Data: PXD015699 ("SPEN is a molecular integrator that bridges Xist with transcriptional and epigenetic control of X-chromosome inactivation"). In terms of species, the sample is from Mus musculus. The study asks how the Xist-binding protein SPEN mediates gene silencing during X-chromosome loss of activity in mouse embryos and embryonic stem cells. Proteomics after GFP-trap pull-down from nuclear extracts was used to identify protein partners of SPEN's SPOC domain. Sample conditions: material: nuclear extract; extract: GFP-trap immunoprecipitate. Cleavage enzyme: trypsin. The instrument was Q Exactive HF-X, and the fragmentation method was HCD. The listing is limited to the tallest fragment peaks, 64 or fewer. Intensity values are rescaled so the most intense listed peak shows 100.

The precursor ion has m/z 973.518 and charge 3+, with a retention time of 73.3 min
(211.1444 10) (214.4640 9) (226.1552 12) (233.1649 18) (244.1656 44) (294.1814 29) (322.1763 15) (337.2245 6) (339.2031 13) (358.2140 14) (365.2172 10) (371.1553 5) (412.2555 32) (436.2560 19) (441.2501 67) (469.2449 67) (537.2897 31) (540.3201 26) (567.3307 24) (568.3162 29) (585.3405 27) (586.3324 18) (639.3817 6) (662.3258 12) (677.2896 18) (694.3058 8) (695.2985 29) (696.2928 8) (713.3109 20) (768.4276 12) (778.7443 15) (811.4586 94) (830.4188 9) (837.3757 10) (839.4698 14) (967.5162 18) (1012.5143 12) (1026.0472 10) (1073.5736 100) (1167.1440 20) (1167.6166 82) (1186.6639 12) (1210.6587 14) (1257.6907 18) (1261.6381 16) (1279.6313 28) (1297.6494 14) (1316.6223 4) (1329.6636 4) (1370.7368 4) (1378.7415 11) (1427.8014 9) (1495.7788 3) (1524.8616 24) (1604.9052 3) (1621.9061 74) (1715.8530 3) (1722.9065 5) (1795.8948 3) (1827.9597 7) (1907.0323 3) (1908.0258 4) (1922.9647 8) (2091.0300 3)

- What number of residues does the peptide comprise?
  29 residues in total.

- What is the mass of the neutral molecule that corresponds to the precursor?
  That works out to 2917.532 Da: (m/z − 1.00728) × 3.

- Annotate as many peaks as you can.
  244.1656 y2, 412.2555 y4, 540.3201 y5, 639.3817 y6, 768.4276 y7, 839.4698 y8, 1073.5736 y10, 537.2897 y10^2, 1186.6639 y11, 1257.6907 y12, 1427.8014 y14, 1524.8616 y15, 1621.9061 y16, 811.4586 y16^2, 1907.0323 y19, 1026.0472 y21^2, 1167.6166 y24^2, 339.2031 b3, 585.3405 b5, 1012.5143 b10, 1297.6494 b13, 226.1552 y2-H2O, 1604.9052 y16-NH3, 322.1763 b3-NH3, 469.2449 b4-NH3, 567.3307 b5-H2O, 568.3162 b5-NH3, 1279.6313 b13-H2O, 1715.8530 b18-NH3, 1827.9597 b19-H2O, 1329.6636 b27-NH3^2, 967.5162 parent-H2O^3, 211.1444 int PL, 358.2140 int PLF, 365.2172 int PPGL, 371.1553 int PAN(+0.98)S, 436.2560 int PPGLA, 662.3258 int PHAEVQ, 1908.0258 y19 13C

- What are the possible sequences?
  QPLFVPAN(+0.98)SGPSTPPGLALPHAEVQPAPK (95%)